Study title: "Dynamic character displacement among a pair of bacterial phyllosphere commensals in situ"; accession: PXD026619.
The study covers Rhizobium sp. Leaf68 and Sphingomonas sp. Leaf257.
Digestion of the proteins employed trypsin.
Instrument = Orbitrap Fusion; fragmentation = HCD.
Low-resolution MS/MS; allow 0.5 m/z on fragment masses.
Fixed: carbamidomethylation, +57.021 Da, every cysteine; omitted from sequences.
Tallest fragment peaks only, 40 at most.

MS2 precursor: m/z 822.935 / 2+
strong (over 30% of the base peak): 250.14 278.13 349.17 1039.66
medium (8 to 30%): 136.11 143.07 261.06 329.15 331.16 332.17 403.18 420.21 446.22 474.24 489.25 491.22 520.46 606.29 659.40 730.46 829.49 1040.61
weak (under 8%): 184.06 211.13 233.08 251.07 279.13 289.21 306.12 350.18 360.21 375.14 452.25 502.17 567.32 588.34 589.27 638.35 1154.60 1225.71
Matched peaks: immonium Y = 136.11; a2 = 250.14; b2-NH3 = 261.06; b2 = 278.13; y3 = 289.21; b3-H2O = 331.16; b3-NH3 = 332.17; b3 = 349.17; b3 M+1 = 350.18; y4 = 360.21; b4-NH3 = 403.18; b4 = 420.21; b5-NH3 = 474.24; y5 = 489.25; b5 = 491.22; y11 2+ = 520.46; b6 = 606.29; y7 = 659.40; y8 = 730.46; y9 = 829.49; y11 = 1039.66; y11 M+1 = 1040.61; y12 = 1154.60; y13 = 1225.71
Possible sequences:
1) NYAAADPLVAAVEAAAK [confident, 99%]
PTMs: none | Monoisotopic mass: 1643.8519 Da | Matched intensity: 83% | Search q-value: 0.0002 | Source protein: Tetratricopeptide repeat family protein (N4G62_09390, A0ABU5LQM0)